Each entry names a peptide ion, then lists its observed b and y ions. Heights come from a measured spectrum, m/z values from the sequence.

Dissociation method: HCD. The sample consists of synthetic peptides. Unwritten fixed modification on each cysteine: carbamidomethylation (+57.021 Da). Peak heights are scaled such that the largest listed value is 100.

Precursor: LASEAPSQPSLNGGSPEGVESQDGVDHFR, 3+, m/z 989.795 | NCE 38
(175.119, 30.2) y1
(185.128, 29.4) b2
(272.160, 8.5) b3
(322.187, 18.1) y2
(401.203, 8.9) b4
(459.246, 100.0) y3
(472.240, 4.1) b5
(574.273, 21.2) y4
(730.363, 68.7) y6
(784.384, 3.6) b8
(786.358, 10.4) y14^2
(845.390, 16.0) y7
(973.449, 13.2) y8
(1060.481, 24.3) y9
(1092.501, 5.5) y21^2
(1189.523, 18.2) y10
(1345.613, 13.8) y12
(1571.708, 21.2) y14

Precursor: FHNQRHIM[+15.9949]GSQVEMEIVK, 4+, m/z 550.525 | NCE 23
(147.113, 9.2) y1
(246.181, 5.5) y2
(310.178, 3.5) y5^2
(359.265, 2.8) y3
(408.861, 3.9) b10^3
(451.547, 18.3) b11^3
(488.308, 10.0) y4
(527.584, 2.6) b13^3
(612.788, 15.9) b10^2
(619.348, 46.3) y5
(676.817, 100.0) b11^2
(726.352, 35.9) b12^2
(748.391, 49.3) y6
(790.873, 15.6) b13^2
(847.459, 12.2) y7

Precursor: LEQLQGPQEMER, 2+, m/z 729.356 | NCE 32
(175.119, 11.0) y1
(243.134, 20.4) b2
(304.162, 3.9) y2
(371.193, 44.7) b3
(395.182, 2.6) y6^2
(435.202, 8.7) y3
(484.277, 7.2) b4
(487.722, 1.5) y8^2
(544.264, 0.8) y9^2
(564.245, 7.3) y4
(612.335, 1.6) b5
(692.303, 1.6) y5
(789.356, 29.6) y6
(846.377, 100.0) y7
(974.436, 49.6) y8
(1087.520, 30.8) y9
(1215.579, 12.0) y10
(1344.621, 1.7) y11

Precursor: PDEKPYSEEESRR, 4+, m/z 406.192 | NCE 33
(175.119, 12.6) y1
(209.630, 14.4) y3^2
(213.087, 4.6) b2
(226.117, 1.5) y5^3
(274.151, 2.8) y4^2
(338.672, 3.5) y5^2
(342.130, 5.1) b3
(384.848, 6.4) y9^3
(403.194, 3.7) y6^2
(418.252, 2.7) y3
(427.546, 2.0) y10^3
(446.710, 31.3) y7^2
(470.225, 3.5) b4
(508.902, 9.1) y12^3
(528.241, 31.7) y8^2
(576.768, 100.0) y9^2
(640.815, 7.2) y10^2
(892.412, 1.8) y7

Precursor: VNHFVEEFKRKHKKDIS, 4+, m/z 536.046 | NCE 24
(106.050, 20.4) y1
(110.071, 8.6) imm(H)
(214.119, 18.0) b2
(219.134, 5.5) y2
(351.178, 11.6) b3
(363.682, 3.0) b6^2
(364.208, 4.7) y6^2
(429.595, 37.1) y10^3
(472.258, 4.5) b11^3
(472.609, 16.6) y11^3
(498.246, 9.1) b4
(515.623, 5.8) y12^3
(517.944, 3.5) b12^3
(548.646, 6.6) y13^3
(597.314, 3.4) b5
(597.669, 43.4) y14^3
(641.683, 11.6) b15^3
(643.355, 100.0) y15^3
(643.888, 8.0) y10^2
(679.378, 21.0) b16^3
(681.369, 32.0) y16^3
(707.883, 3.3) b11^2
(708.410, 6.6) y11^2
(726.357, 4.5) b6
(772.931, 3.3) y12^2
(855.400, 6.4) b7

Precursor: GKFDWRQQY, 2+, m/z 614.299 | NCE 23
(182.081, 3.5) y1
(186.124, 53.7) b2
(310.140, 3.0) y2
(333.192, 16.6) b3
(438.198, 1.9) y3
(448.219, 33.3) b4
(459.733, 1.9) b7^2
(521.741, 4.8) y7^2
(523.762, 45.7) b8^2
(585.788, 7.8) y8^2
(594.299, 15.0) y4
(634.298, 5.4) b5
(780.379, 51.2) y5
(790.399, 4.7) b6
(895.406, 42.8) y6
(918.458, 7.8) b7
(1042.474, 100.0) y7
(1046.517, 2.4) b8

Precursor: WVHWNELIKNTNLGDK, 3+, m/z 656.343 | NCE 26
(147.113, 7.0) y1
(262.140, 3.4) y2
(286.155, 12.6) b2
(319.161, 5.5) y3
(423.214, 17.6) b3
(426.693, 1.9) b6^2
(432.245, 3.7) y4
(445.241, 9.4) y8^2
(483.235, 1.9) b7^2
(501.783, 3.6) y9^2
(546.288, 1.8) y5
(558.325, 6.3) y10^2
(609.293, 3.8) b4
(647.336, 10.1) y6
(679.867, 7.5) y12^2
(761.379, 28.1) y7
(768.391, 7.4) b12^2
(772.907, 44.0) y13^2
(841.436, 100.0) y14^2
(852.379, 7.8) b6
(889.474, 17.0) y8
(890.971, 10.4) y15^2
(910.958, 6.0) b15^2
(965.463, 10.8) b7
(1002.558, 5.1) y9
(1078.547, 9.5) b8

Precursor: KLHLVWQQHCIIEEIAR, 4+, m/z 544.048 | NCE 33
(127.087, 0.7) b3^3
(175.119, 26.2) y1
(180.124, 1.4) y3^2
(242.186, 1.8) b2
(246.156, 28.0) y2
(246.668, 2.1) b4^2
(296.202, 7.9) b5^2
(359.240, 34.4) y3
(379.245, 18.5) b3
(389.242, 5.3) b6^2
(390.889, 1.3) b9^3
(444.233, 16.1) b10^3
(453.271, 1.8) b7^2
(488.283, 54.6) y4
(492.329, 16.8) b4
(570.795, 4.0) y9^2
(585.830, 16.5) b9^2
(591.398, 14.9) b5
(617.325, 100.0) y5
(634.824, 1.7) y10^2
(643.345, 6.0) b15^3
(665.846, 51.2) b10^2
(722.388, 24.7) b11^2
(730.409, 28.4) y6
(777.477, 2.1) b6
(778.930, 6.6) b12^2
(791.893, 8.9) y12^2
(843.493, 12.5) y7
(905.536, 3.4) b7
(1003.524, 8.4) y8
(1033.594, 5.1) b8
(1140.583, 5.0) y9

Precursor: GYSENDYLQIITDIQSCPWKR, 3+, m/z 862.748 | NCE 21
(175.119, 2.3) y1
(221.092, 51.7) b2
(308.124, 30.8) b3
(437.167, 10.7) b4
(481.237, 3.7) y7^2
(537.779, 3.3) y8^2
(551.210, 7.7) b5
(595.293, 3.5) y9^2
(645.817, 14.3) y10^2
(666.237, 10.0) b6
(702.359, 26.2) y11^2
(758.901, 26.2) y12^2
(822.930, 66.7) y13^2
(829.300, 4.7) b7
(833.409, 2.9) y6
(879.472, 90.1) y14^2
(942.384, 4.7) b8
(961.004, 59.6) y15^2
(1018.517, 56.9) y16^2
(1070.443, 3.0) b9
(1074.551, 3.2) y8
(1075.539, 91.0) y17^2
(1140.060, 38.1) y18^2
(1183.576, 100.0) y19^2
(1189.578, 3.9) y9

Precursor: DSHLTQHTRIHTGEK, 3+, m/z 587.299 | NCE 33
(147.113, 60.0) y1
(340.125, 59.3) b3
(434.225, 24.5) y4
(571.283, 23.0) y5
(654.344, 100.0) y11^2
(710.886, 97.7) y12^2
(779.416, 31.5) y13^2
(807.393, 46.0) b14^2

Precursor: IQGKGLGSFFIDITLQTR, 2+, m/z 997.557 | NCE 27
(175.119, 7.5) y1
(242.150, 40.0) b2
(276.167, 8.7) y2
(299.171, 12.1) b3
(404.225, 15.0) y3
(427.266, 15.5) b4
(484.288, 18.1) b5
(517.309, 13.5) y4
(597.372, 36.4) b6
(618.357, 24.5) y5
(654.393, 12.1) b7
(731.441, 39.3) y6
(741.425, 6.4) b8
(784.428, 3.4) y14^2
(846.468, 29.8) y7
(848.475, 22.0) y15^2
(876.986, 100.0) y16^2
(888.494, 8.2) b9
(941.015, 17.0) y17^2
(959.552, 21.7) y8
(1035.562, 5.7) b10
(1106.620, 36.6) y9
(1148.646, 10.9) b11
(1253.689, 26.8) y10
(1263.673, 19.6) b12
(1340.721, 19.3) y11
(1376.757, 9.5) b13
(1397.742, 76.2) y12
(1510.826, 16.1) y13
(1567.848, 70.1) y14
(1752.964, 20.9) y16